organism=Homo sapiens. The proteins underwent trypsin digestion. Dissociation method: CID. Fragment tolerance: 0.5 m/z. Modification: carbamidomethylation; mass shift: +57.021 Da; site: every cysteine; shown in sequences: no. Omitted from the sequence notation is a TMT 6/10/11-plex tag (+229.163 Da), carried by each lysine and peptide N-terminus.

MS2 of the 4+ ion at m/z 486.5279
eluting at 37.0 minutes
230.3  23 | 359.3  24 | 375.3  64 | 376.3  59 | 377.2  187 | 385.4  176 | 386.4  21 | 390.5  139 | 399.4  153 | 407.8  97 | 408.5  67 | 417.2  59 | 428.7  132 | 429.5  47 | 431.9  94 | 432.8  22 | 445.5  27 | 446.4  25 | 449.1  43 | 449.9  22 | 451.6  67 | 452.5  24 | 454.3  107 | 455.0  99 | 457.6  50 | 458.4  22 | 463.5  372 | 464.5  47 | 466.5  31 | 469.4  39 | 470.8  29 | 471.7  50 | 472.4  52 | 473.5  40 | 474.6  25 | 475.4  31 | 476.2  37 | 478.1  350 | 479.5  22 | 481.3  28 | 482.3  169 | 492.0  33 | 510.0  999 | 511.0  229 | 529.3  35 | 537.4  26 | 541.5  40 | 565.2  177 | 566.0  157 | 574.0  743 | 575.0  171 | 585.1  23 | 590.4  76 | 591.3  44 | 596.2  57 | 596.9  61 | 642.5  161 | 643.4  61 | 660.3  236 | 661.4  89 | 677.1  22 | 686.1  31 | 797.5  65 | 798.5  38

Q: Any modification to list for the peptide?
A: Nope.

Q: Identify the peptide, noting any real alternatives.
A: ELTSHQGVLGKCR (prob. 0.99)

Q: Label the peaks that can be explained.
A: [(359.3, "b1"), (399.4, "b5++"), (428.7, "y9+++"), (431.9, "y5++"), (454.3, "b2-H2O or b6-H2O++"), (463.5, "b6++"), (482.3, "precursor-H2O++++"), (510.0, "y7++"), (574.0, "y8++"), (642.5, "y9++"), (660.3, "b4"), (661.4, "b4 13C"), (797.5, "b5"), (798.5, "b5 13C")]

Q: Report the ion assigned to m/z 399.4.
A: It is b5++ at m/z 399.4: the first 5 residues (ELTSH), charge 2+.

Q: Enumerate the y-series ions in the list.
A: y5, y7, y8 and y9.

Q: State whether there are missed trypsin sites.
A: 1 in total, after K11.